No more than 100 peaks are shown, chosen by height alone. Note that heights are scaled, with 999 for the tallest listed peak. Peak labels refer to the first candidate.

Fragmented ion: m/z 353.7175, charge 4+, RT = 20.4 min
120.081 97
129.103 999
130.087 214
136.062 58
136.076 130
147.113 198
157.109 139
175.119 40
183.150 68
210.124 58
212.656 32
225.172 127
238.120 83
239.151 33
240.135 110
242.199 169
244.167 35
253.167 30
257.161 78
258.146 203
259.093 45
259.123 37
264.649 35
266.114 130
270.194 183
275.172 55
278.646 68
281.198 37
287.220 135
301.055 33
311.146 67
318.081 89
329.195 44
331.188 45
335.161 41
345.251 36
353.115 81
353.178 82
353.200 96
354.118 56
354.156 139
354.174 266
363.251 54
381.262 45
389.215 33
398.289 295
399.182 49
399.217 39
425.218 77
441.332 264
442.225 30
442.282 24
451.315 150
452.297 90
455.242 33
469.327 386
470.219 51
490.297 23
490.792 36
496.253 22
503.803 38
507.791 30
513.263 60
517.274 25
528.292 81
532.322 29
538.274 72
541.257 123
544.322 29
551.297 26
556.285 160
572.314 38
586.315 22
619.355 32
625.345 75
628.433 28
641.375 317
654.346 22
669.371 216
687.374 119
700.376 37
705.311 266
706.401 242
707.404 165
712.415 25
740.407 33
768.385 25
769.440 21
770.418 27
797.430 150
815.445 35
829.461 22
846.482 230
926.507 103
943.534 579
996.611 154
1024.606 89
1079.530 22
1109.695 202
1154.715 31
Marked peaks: 129.10 y1-H2O; 130.09 y1-NH3; 147.11 y1; 242.20 a2; 253.17 b2-NH3; 257.16 y2-H2O; 258.15 y2-NH3; 270.19 b2; 275.17 y2; 381.26 b3-NH3; 398.29 b3; 441.33 a4; 451.32 b4-H2O; 452.30 b4-NH3; 469.33 b4; 503.80 b9-H2O^2+; 507.79 y9^2+; 556.29 internal-PSRNT; 586.32 y5-NH3; 669.37 internal-PSRNTI; 829.46 y7-NH3; 846.48 y7; 926.51 y8-NH3; 943.53 y8; 996.61 a9; 1024.61 b9
Call: RIKAPSRNTIQK (secure)
Modifications: none
Elemental formula: C60H110N22O17
Explained intensity: 48%
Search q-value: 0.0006
Protein's organism: Homo sapiens
Precursor neutral mass: 1410.841 Da
Order not fixed by the main ion series: R1-I2, S6-T9

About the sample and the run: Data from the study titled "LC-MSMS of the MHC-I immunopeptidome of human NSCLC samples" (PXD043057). Sample: Homo sapiens. Recorded for this sample: material: lung tumor tissue; clinical group: non-small cell lung carcinoma; extract: MHC class I immunoprecipitation (W6/32), eluted peptides. Take into account that no protease digestion was applied to these peptides. Spectra were acquired on orbitrap.